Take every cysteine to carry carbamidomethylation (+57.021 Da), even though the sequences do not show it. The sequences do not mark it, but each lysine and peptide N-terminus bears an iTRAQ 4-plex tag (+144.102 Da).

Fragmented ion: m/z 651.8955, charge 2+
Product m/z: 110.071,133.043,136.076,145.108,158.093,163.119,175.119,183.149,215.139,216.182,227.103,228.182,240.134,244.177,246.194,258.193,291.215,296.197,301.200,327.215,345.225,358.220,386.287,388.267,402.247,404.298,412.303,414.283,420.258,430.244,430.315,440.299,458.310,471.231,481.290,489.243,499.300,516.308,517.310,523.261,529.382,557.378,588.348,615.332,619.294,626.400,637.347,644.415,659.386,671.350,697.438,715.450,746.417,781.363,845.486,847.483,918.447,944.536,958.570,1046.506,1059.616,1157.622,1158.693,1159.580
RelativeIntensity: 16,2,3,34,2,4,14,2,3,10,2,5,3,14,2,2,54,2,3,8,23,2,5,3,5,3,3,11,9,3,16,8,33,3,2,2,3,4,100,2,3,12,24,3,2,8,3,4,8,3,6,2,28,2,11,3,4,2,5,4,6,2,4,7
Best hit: VTLVSAAPEK
Est. probability: 0.99
Mods: only the fixed ones
Calculated monoisotopic mass: 1301.7798 Da
Error: -2.6 ppm
Explained intensity: 76%
Protein match: Acyl-coenzyme A thioesterase 13 (Acot13, Q9CQR4)
Location: 28-37
Protein's organism: Mus musculus
Order not fixed by the main ion series: none
Peak annotations: [(145.108, "intact tag"), (215.139, "int(TL)"), (216.182, "a_1"), (227.103, "int(PE)"), (240.134, "int(AAP)"), (244.177, "b_1"), (291.215, "y_1"), (327.215, "b_2-H2O"), (345.225, "b_2"), (402.247, "y_2-H2O"), (420.258, "y_2"), (430.315, "a_3"), (440.299, "b_3-H2O"), (458.310, "b_3"), (499.300, "y_3-H2O"), (517.310, "y_3"), (529.382, "a_4"), (557.378, "b_4"), (588.348, "y_4"), (626.400, "b_5-H2O"), (644.415, "b_5"), (659.386, "y_5"), (697.438, "b_6-H2O"), (715.450, "b_6"), (746.417, "y_6"), (845.486, "y_7"), (958.570, "y_8"), (1059.616, "y_9")]

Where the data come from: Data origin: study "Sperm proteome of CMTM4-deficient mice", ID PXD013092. Sampled organism(s): Mus musculus. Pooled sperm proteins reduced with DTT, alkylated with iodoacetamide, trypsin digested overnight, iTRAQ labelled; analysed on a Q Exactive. Experimental condition: material: sperm; itraq mix: Cmtm4 knockout and wild type. Proteins were subjected to digestion with trypsin. Data were collected on Q Exactive.